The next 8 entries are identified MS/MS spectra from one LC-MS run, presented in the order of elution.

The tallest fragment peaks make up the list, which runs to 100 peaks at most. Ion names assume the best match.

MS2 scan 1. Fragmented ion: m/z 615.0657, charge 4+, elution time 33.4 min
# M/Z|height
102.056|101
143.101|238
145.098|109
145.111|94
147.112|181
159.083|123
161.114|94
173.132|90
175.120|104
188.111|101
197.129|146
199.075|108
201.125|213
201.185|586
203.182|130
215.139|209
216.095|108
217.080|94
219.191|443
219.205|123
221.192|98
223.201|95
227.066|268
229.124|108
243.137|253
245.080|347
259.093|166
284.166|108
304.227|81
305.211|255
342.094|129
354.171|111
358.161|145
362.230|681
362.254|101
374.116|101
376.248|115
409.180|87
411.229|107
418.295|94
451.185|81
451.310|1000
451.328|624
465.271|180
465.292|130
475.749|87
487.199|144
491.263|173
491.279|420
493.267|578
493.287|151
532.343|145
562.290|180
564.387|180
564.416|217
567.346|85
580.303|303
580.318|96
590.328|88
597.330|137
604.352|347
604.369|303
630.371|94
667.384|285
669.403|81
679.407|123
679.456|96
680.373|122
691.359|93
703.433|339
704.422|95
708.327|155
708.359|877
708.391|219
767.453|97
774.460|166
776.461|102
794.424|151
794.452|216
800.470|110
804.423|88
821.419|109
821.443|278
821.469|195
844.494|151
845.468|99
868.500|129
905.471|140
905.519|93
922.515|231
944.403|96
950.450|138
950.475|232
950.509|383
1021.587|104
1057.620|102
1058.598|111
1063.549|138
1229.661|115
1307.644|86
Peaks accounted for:
m/z 451.310: y1 +K(+304.21)
m/z 564.387: y2 +L
m/z 794.452: y4 +DD
m/z 922.515: y5 +Q
m/z 1021.587: y6 +V
m/z 362.230: b1 +(+304.21)-G
m/z 493.267: b2 +M
m/z 580.303: b3 +S
m/z 708.359: b4 +Q
m/z 821.443: b5 +L
m/z 950.509: b6 +E
m/z 1063.549: b7 +L
m/z 1307.644: b9 +ED
m/z 905.471: y5-NH3
m/z 562.290: b3-H2O
m/z 804.423: b5-NH3
m/z 465.271: a2
m/z 358.161: internal-LED
m/z 374.116: internal-EDE
m/z 487.199: internal-ELED
m/z 102.056: imm(E)
m/z 305.211: tag ion
Likeliest peptide: (+304.21)-GMSQLELEDEVQDDLK(+304.21)
ID confidence: 0.99
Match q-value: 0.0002

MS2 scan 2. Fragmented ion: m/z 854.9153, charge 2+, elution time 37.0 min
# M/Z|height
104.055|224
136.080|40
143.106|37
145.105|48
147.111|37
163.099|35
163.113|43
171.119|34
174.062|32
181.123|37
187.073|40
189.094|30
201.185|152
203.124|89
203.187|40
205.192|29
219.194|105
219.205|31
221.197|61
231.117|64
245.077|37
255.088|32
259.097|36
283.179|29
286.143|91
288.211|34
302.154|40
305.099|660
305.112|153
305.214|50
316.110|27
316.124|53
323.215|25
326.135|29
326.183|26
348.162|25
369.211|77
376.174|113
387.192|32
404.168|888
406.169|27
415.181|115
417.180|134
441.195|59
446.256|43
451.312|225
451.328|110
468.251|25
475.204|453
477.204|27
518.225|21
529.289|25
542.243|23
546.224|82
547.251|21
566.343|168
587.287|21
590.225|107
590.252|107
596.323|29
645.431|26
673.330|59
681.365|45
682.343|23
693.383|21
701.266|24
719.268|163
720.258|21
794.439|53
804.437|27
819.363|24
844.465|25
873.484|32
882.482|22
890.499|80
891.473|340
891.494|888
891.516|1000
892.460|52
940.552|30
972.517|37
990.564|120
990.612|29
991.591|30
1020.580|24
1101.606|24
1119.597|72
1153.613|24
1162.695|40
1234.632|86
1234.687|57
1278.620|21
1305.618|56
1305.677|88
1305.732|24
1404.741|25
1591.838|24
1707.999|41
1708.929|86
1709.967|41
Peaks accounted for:
m/z 451.312: y1 +K(+304.21)
m/z 566.343: y2 +D
m/z 681.365: y3 +D
m/z 794.439: y4 +L
m/z 891.516: y5 +P
m/z 990.564: y6 +V
m/z 1119.597: y7 +E
m/z 1234.632: y8 +D
m/z 1305.677: y9 +A
m/z 1404.741: y10 +V
m/z 174.062: b1 +(+42.01)-M
m/z 305.099: b2 +M
m/z 404.168: b3 +V
m/z 475.204: b4 +A
m/z 590.225: b5 +D
m/z 719.268: b6 +E
m/z 873.484: y5-H2O
m/z 1101.606: y7-H2O
m/z 701.266: b6-H2O
m/z 376.174: a3
m/z 245.077: internal-DE
m/z 302.154: internal-MVA
m/z 316.110: internal-ADE
m/z 415.181: internal-VADE
m/z 417.180: internal-MVAD
m/z 441.195: internal-DEVP
m/z 104.055: imm(M)
Likeliest peptide: (+42.01)-MMVADEVPLDDK(+304.21)
ID confidence: 0.99
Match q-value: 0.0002

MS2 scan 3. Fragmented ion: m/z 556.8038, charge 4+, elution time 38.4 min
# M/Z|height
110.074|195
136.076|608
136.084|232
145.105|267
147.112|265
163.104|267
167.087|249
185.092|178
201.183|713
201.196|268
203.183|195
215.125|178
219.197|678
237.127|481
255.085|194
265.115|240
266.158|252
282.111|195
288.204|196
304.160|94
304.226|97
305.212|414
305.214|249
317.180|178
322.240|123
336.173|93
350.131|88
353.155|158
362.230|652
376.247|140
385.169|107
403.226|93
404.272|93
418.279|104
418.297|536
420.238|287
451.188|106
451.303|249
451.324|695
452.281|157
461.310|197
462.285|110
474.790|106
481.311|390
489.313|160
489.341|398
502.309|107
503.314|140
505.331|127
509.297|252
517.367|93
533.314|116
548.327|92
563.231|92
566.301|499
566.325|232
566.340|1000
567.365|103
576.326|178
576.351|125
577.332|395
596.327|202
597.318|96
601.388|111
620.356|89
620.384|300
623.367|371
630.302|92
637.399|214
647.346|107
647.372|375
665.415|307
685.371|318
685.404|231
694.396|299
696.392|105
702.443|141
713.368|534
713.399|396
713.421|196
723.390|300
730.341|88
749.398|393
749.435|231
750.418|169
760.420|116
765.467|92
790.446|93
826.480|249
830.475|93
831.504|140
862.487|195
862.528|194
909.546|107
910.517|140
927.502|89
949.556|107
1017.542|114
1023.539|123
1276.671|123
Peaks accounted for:
m/z 451.324: y1 +K(+304.21)
m/z 566.340: y2 +D
m/z 665.415: y3 +V
m/z 474.790: y6(2+) +PSV
m/z 362.230: b1 +(+304.21)-G
m/z 509.297: b2 +F
m/z 566.325: b3 +G
m/z 713.399: b4 +F
m/z 826.480: b5 +I
m/z 1276.671: b9
m/z 548.327: y2-H2O
m/z 481.311: a2
m/z 685.404: a4
m/z 136.076: imm(Y)
m/z 305.214: tag ion
Likeliest peptide: (+304.21)-GFGFITYADPSVVDK(+304.21)
ID confidence: 0.99
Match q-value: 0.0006

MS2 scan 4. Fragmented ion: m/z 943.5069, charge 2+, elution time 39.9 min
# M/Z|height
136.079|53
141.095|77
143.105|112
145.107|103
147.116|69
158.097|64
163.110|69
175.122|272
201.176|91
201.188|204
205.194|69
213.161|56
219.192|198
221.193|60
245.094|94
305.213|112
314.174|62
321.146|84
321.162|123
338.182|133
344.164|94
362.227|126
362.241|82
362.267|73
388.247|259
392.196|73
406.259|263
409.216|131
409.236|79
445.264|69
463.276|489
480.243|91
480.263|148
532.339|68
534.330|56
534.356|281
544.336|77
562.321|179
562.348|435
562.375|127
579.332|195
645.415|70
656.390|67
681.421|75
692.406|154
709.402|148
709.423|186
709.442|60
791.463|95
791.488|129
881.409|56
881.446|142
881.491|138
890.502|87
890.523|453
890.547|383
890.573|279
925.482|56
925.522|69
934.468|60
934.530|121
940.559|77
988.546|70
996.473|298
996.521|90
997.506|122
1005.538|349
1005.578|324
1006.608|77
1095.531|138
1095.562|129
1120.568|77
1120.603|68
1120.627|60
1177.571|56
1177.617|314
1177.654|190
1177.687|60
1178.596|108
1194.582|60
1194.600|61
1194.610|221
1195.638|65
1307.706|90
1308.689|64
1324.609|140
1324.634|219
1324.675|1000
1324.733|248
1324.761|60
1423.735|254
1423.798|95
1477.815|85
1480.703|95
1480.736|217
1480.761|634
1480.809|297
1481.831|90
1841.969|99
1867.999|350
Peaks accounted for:
m/z 175.122: y1 +R
m/z 338.182: y2 +Y
m/z 409.216: y3 +A
m/z 480.263: y4 +A
m/z 579.332: y5 +V
m/z 692.406: y6 +I
m/z 791.488: y7 +V
m/z 890.547: y8 +V
m/z 1005.578: y9 +D
m/z 1120.603: y10 +D
m/z 1177.617: y11 +G
m/z 1324.675: y12 +F
m/z 1423.735: y13 +V
m/z 1480.761: y14 +G
m/z 406.259: b1 +(+304.21)-T
m/z 463.276: b2 +G
m/z 562.348: b3 +V
m/z 709.423: b4 +F
m/z 1095.562: b8
m/z 1194.610: b9 +V
m/z 1307.706: b10 +I
m/z 1477.815: b12 +VA
m/z 321.162: y2-NH3
m/z 392.196: y3-NH3
m/z 988.546: y9-NH3
m/z 445.264: b2-H2O
m/z 544.336: b3-H2O
m/z 534.356: a3
m/z 681.421: a4
m/z 934.530: p-H2O(2+)
m/z 213.161: internal-VI
m/z 305.213: tag ion
Likeliest peptide: (+304.21)-TGVFGDDVVIVAAYR
ID confidence: 0.99
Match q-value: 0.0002; Taxon: Arachis hypogaea

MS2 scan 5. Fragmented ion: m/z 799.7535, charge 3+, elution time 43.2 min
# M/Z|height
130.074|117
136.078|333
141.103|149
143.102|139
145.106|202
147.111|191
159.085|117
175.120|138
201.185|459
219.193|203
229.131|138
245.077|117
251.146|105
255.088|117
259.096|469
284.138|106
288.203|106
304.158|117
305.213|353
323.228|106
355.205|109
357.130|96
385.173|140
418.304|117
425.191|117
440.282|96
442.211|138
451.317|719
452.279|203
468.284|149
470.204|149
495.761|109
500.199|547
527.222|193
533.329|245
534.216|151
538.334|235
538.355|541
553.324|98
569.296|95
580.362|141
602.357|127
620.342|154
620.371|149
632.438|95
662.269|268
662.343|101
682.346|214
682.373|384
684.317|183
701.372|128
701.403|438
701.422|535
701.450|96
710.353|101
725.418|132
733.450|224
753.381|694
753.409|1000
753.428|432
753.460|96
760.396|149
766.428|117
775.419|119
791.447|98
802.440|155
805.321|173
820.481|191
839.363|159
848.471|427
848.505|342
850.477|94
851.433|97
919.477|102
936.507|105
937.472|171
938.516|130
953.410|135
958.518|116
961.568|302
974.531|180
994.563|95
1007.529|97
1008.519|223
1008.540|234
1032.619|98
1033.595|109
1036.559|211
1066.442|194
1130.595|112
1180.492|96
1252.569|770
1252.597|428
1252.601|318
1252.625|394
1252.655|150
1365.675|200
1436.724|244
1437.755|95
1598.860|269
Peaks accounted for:
m/z 451.317: y1 +K(+304.21)
m/z 538.355: y2 +S
m/z 701.422: y3 +Y
m/z 848.471: y4 +F
m/z 961.568: y5 +L
m/z 1032.619: y6 +A
m/z 452.279: b1 +(+304.21)-F
m/z 553.324: b2 +T
m/z 682.373: b3 +E
m/z 753.409: b4 +A
m/z 850.477: b5 +P
m/z 1008.540: b7 +SA
m/z 1252.601: b9 +ED
m/z 1365.675: b10 +L
m/z 1436.724: b11 +A
m/z 919.477: b6-H2O
m/z 725.418: a4
m/z 385.173: internal-EAPS
m/z 500.199: internal-PSAED
m/z 136.078: imm(Y)
m/z 305.213: tag ion
Likeliest peptide: (+304.21)-FTEAPSAEDLALFYSK(+304.21)
ID confidence: 0.99
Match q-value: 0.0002; Taxon: Arachis hypogaea

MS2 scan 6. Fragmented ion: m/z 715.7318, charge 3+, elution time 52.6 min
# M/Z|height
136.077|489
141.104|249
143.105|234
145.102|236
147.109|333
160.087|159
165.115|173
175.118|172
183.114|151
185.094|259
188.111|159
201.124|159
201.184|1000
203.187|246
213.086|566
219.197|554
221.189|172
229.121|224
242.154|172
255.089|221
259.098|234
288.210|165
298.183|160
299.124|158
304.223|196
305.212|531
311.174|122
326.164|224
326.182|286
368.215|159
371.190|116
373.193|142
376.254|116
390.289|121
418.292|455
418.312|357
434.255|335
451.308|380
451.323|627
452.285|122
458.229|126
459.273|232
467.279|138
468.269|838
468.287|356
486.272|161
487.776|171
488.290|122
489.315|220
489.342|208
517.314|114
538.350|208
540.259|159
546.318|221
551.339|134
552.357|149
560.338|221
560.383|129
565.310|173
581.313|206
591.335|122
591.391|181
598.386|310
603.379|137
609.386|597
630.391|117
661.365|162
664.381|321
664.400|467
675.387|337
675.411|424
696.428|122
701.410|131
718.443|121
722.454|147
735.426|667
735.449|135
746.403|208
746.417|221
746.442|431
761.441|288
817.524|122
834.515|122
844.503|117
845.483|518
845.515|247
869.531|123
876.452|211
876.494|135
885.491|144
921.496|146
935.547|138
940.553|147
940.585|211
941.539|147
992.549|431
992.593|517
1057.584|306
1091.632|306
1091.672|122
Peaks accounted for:
m/z 451.323: y1 +K(+304.21)
m/z 598.386: y2 +F
m/z 761.441: y3 +Y
m/z 418.292: b1 +(+304.21)-I
m/z 489.342: b2 +A
m/z 675.387: b4 +AD
m/z 746.442: b5 +A
m/z 845.515: b6 +V
m/z 1057.584: b8 +PD
m/z 718.443: a5
m/z 136.077: imm(Y)
m/z 305.212: tag ion
Likeliest peptide: (+304.21)-IAADAVPDLVDYFK(+304.21)
ID confidence: 0.90
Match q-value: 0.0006

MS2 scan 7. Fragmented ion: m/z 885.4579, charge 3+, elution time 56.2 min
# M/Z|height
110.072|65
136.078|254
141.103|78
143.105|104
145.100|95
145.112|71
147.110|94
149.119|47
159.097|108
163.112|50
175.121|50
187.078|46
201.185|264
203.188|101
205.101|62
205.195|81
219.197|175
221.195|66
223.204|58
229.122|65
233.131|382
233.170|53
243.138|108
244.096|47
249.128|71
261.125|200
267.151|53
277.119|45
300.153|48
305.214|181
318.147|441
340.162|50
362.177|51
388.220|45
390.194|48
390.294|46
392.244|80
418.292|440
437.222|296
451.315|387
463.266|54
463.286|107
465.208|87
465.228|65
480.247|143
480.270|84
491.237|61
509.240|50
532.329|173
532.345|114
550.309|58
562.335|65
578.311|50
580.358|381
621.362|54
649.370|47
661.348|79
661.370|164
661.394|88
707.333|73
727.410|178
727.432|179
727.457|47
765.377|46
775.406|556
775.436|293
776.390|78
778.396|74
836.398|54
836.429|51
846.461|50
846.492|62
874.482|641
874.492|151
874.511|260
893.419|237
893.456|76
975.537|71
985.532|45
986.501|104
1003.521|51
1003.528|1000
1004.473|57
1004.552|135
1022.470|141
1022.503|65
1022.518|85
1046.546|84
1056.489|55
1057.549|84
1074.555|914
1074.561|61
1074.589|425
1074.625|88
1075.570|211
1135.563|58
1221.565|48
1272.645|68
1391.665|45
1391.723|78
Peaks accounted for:
m/z 451.315: y1 +K(+304.21)
m/z 580.358: y2 +E
m/z 727.432: y3 +F
m/z 418.292: b1 +(+304.21)-I
m/z 532.345: b2 +N
m/z 661.394: b3 +E
m/z 775.436: b4 +N
m/z 874.492: b5 +V
m/z 1003.528: b6 +E
m/z 1074.561: b7 +A
m/z 1391.723: b10 +PYG
m/z 550.309: y6-NH3(2+)
m/z 985.532: b6-H2O
m/z 986.501: b6-NH3
m/z 1057.549: b7-NH3
m/z 846.492: a5
m/z 975.537: a6
m/z 300.153: internal-VEA
m/z 318.147: internal-PYG
m/z 707.333: internal-PYGFLE
m/z 136.078: imm(Y)
m/z 305.214: tag ion
Likeliest peptide: (+304.21)-INENVEAPYGFLEFFEK(+304.21)
ID confidence: 0.99
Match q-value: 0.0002; Taxon: Arachis hypogaea

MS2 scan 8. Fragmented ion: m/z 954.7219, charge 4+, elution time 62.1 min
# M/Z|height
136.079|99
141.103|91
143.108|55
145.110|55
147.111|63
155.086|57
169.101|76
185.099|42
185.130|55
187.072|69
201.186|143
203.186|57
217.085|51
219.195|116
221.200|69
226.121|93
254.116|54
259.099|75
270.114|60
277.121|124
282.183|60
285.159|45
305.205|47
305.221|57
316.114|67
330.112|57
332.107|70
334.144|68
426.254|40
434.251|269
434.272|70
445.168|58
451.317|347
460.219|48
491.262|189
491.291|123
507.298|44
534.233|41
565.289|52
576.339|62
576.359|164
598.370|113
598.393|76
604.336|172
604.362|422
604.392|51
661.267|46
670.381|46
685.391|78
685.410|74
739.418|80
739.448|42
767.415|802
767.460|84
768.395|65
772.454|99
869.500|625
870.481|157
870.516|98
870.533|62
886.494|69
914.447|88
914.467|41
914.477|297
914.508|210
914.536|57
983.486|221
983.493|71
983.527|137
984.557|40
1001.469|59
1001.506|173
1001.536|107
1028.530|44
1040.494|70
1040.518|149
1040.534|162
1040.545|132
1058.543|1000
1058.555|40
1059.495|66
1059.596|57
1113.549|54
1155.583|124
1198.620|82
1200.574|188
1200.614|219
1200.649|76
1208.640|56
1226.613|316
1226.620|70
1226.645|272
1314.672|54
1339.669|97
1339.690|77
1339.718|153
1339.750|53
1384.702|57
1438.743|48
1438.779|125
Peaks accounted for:
m/z 451.317: y1 +K(+304.21)
m/z 598.393: y2 +F
m/z 685.410: y3 +S
m/z 772.454: y4 +S
m/z 869.500: y5 +P
m/z 1200.614: y8 +SED
m/z 1384.702: y10 +AI
m/z 434.251: b1 +(+304.21)-E
m/z 604.362: b3 +GL
m/z 767.415: b4 +Y
m/z 914.508: b5 +F
m/z 1001.536: b6 +S
m/z 1058.543: b7 +G
m/z 1155.583: b8 +P
m/z 1226.645: b9 +A
m/z 1339.718: b10 +L
m/z 1438.779: b11 +V
m/z 426.254: y5-H2O(2+)
m/z 1438.743: y11-NH3
m/z 983.527: b6-H2O
m/z 1040.534: b7-H2O
m/z 1208.640: b9-H2O
m/z 576.359: a3
m/z 886.494: a5
m/z 185.130: internal-AL
m/z 187.072: internal-EG
m/z 282.183: internal-PAL
m/z 316.114: internal-EGE
m/z 332.107: internal-SED
m/z 136.079: imm(Y)
Likeliest peptide: (+304.21)-EGLYFSGPALVFEGEESMIAAISEDPSSFK(+304.21)
ID confidence: 0.99
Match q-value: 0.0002

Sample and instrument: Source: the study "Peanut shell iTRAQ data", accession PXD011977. The biological material was derived from Arachis hypogaea. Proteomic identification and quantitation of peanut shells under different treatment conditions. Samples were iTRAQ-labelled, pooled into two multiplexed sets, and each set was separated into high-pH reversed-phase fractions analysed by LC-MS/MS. Experimental condition: run type: fraction series; material: shell; extract: high-pH reversed-phase peptide fraction; itraq channels: mixed treatment conditions. Proteolysis: trypsin. The instrument was TripleTOF 5600.